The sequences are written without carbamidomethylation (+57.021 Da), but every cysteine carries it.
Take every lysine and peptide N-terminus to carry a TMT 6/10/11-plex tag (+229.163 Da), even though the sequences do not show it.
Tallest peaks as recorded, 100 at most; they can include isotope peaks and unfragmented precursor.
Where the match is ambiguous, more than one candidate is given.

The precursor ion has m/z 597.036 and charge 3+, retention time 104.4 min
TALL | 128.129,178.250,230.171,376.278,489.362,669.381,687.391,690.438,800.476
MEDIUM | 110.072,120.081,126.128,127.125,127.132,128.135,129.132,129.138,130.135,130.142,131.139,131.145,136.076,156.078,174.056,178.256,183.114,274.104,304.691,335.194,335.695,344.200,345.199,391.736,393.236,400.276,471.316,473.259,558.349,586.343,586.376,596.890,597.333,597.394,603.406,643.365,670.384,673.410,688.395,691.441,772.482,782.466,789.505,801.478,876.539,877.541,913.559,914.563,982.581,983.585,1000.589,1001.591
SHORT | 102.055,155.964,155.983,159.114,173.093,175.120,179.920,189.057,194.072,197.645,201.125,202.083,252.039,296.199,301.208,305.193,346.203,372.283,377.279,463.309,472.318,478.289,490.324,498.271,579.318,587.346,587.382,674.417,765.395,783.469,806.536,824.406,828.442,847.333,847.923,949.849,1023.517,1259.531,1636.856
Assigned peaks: y_1 at 376.278; y_2 at 489.362; y_3 at 603.406; y_4 at 690.438; y_5 at 789.505; y_6 at 876.539; b_2 at 473.259; b_3 at 586.343; b_4 at 687.391; b_5 at 800.476; b_6 at 913.559; b_7 at 1000.589; y_3-NH3 at 586.376; y_4-NH3 at 673.410; y_5-NH3 at 772.482; b_4-H2O at 669.381; b_5-H2O at 782.466; b_7-H2O at 982.581; a_3 at 558.349; internal LS-H2O at 183.114; internal LS at 201.125; internal SN at 202.083; cleaved tag at 230.171; tag reporter at 126.128; tag reporter at 127.125; tag reporter at 127.132; tag reporter at 128.129; tag reporter at 128.135; tag reporter at 129.132; tag reporter at 129.138; tag reporter at 130.135; tag reporter at 130.142; tag reporter at 131.139; tag reporter at 131.145; y_1 iso1 at 377.279; b_3 iso1 at 587.346; y_3-NH3 iso1 at 587.382; b_4-H2O iso1 at 670.384; y_4-NH3 iso1 at 674.417; b_4 iso1 at 688.395; y_4 iso1 at 691.441; b_5-H2O iso1 at 783.469; b_5 iso1 at 801.478; y_6 iso1 at 877.541; b_6 iso1 at 914.563; b_7-H2O iso1 at 983.585; b_7 iso1 at 1001.591
Proposed sequence: DQITILSVSNLK [99%]
Modifications: only the fixed ones
Chemical formula: C74[13C]8H143N17[15N]2O24
Bonds covered: 10 of 11
Protein: Glycosyl transferase group 1 (Dhaf_4495, B8FWJ8)
Residues: 214-225
Species: Desulfitobacterium hafniense
Order not shown by the fragments: D1-Q2

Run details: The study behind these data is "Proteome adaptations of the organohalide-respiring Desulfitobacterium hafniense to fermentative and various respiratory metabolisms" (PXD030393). The sample originates from Desulfitobacterium hafniense DCB-2. Sample details: strain: DCB-2; material: cells; extract: OFF-Gel peptide fraction; fraction: 05. Proteolysis was carried out with trypsin. Data were collected with HCD fragmentation on Orbitrap Fusion Lumos.